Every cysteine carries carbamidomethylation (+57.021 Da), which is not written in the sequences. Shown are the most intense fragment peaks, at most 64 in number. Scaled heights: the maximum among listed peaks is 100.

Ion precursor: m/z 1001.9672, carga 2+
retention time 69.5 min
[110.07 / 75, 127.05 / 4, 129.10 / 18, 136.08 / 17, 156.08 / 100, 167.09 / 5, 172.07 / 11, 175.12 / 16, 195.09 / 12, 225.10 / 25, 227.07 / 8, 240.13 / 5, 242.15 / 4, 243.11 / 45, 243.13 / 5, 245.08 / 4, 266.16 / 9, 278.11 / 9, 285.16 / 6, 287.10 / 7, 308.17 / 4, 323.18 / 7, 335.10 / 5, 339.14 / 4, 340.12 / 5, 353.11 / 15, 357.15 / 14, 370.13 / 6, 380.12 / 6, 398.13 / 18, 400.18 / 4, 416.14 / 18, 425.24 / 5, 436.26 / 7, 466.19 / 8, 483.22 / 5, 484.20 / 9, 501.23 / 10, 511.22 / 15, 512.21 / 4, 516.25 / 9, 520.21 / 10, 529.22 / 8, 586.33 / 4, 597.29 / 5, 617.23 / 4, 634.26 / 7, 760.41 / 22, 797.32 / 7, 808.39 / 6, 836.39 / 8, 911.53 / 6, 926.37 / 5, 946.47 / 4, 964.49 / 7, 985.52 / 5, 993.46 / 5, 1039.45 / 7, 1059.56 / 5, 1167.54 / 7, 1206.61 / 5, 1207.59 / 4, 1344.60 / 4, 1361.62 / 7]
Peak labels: y1 = 156.08, y2 = 243.11, y3 = 357.15, y4 = 520.21, y5 = 634.26, y6 = 797.32, y7 = 926.37, y8 = 1039.45, y9 = 1167.54, y11 = 1361.62, b2 = 245.08, b4 = 416.14, b5 = 529.22, b8 = 836.39, b9 = 964.49, b11 = 1206.61, y2-H2O = 225.10, y3-H2O = 339.14, y3-NH3 = 340.12, y5-NH3 = 617.23, y11-NH3 = 1344.60, b2-H2O = 227.07, b4-H2O = 398.13, b5-H2O = 511.22, b9-H2O = 946.47, b10-H2O = 1059.56, a5 = 501.23, a8 = 808.39, p-NH3++ = 993.46, internal-GH-CO = 167.09, internal-GN = 172.07, internal-GH = 195.09, internal-LE = 243.13, internal-HK = 266.16, internal-YN = 278.11, internal-GNI = 285.16, internal-DGN = 287.10, internal-LGH = 308.17, internal-GHK = 323.18, internal-DGNI = 400.18, internal-LGHK = 436.26, H immonium = 110.07, Y immonium = 136.08
Proposed peptides:
#1 EDGNILGHKLEYNYNSH, probability 99%
PTMs: none
Calculated monoisotopic mass: 2001.9181 Da
Intensity explained: 77%
Backbone bonds with an ion: 13 of 16
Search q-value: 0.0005
Organism: Aequorea victoria

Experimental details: Sample from Arabidopsis thaliana. Sample conditions: genotype: FER-GFP transgenic; treatment: FER-GFP pull-down. The proteins underwent trypsin digestion. Instrument = Q Exactive Plus; fragmentation = HCD.